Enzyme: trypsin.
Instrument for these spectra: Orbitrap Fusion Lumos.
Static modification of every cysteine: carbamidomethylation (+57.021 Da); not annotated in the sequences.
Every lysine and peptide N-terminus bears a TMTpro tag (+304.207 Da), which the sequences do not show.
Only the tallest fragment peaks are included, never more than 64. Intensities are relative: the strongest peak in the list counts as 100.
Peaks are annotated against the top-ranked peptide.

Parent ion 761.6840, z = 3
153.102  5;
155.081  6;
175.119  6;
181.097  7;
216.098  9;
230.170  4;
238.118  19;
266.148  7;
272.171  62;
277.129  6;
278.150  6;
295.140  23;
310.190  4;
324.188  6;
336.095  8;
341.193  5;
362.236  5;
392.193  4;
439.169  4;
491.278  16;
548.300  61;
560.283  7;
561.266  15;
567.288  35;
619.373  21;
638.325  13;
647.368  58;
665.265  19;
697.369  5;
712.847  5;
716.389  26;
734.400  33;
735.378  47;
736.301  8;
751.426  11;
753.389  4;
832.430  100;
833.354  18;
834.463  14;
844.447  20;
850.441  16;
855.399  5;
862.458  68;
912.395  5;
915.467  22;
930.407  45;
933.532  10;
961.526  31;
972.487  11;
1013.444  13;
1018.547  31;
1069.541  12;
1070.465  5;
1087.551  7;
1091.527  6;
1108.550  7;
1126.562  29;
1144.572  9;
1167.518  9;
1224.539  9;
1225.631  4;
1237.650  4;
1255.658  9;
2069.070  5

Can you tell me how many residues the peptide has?
Its length is 19 residues.

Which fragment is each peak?
175.12 [y1 +R], 272.17 [y2 +P], 439.17 [y3 +S(ph)], 665.27 [y5 +PE], 736.30 [y6 +A], 833.35 [y7 +P], 930.41 [y8 +P], 362.24 [b1 +G], 491.28 [b2 +E], 548.30 [b3 +G], 647.37 [b4 +V], 734.40 [b5 +S], 862.46 [b6 +Q], 961.53 [b7 +V], 1018.55 [b8 +G], 341.19 [y3-H3PO4], 567.29 [y5-H3PO4], 638.33 [y6-H3PO4], 735.38 [y7-H3PO4], 832.43 [y8-H3PO4], 912.40 [y8-H2O], 1013.44 [y9-H3PO4], 1070.47 [y10-H3PO4], 1167.52 [y11-H3PO4], 1224.54 [y12-H3PO4], 716.39 [b5-H2O], 844.45 [b6-H2O], 1255.66 [b11-H3PO4], 619.37 [a4], 834.46 [a6], 933.53 [a7], 155.08 [int(GP)], 216.10 [int(SQ)], 266.15 [int(PPA)], 336.10 [int(PGT(ph))]

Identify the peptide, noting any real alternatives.
GEGVSQVGPGT(ph)PPAPES(ph)PR (99%)

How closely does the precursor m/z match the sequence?
Error -0.2 ppm vs. calculated m/z 761.6841.

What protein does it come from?
182 kDa tankyrase-1-binding protein (Tnks1bp1, P58871), residues 523 to 541.